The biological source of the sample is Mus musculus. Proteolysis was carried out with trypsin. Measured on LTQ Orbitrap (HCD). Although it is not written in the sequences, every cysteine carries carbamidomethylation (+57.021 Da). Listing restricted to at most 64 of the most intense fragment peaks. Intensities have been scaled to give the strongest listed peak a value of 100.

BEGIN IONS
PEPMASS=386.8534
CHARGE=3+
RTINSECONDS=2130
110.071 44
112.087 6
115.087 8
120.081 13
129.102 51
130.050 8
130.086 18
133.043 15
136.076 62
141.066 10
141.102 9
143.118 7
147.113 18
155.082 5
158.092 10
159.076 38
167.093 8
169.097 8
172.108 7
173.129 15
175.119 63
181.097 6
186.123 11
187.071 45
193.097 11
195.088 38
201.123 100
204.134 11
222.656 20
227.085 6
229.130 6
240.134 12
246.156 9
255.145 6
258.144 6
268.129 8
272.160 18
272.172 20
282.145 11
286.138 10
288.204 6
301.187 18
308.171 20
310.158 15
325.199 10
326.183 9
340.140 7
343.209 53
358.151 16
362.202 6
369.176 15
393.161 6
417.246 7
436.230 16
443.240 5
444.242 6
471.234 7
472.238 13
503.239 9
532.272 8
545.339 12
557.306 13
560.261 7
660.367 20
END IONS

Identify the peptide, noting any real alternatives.
- GHLQYGCPAR, 99%

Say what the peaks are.
175.12 is y1 | 246.16 is y2 | 343.21 is y3 | 172.11 is y3^2+ | 503.24 is y4 | 560.26 is y5 | 195.09 is b2 | 308.17 is b3 | 436.23 is b4 | 158.09 is y1-NH3 | 229.13 is y2-NH3 | 325.20 is y3-H2O | 326.18 is y3-NH3 | 167.09 is a2 | 110.07 is immonium H | 112.09 is immonium R-NH3 | 133.04 is immonium C(cam) | 136.08 is immonium Y

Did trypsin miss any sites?
None.

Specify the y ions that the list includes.
y1, y2, y3, y4 and y5.

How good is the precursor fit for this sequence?
A theoretical m/z of 386.8539 puts the error at -1.4 ppm.

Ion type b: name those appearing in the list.
b2, b3 and b4.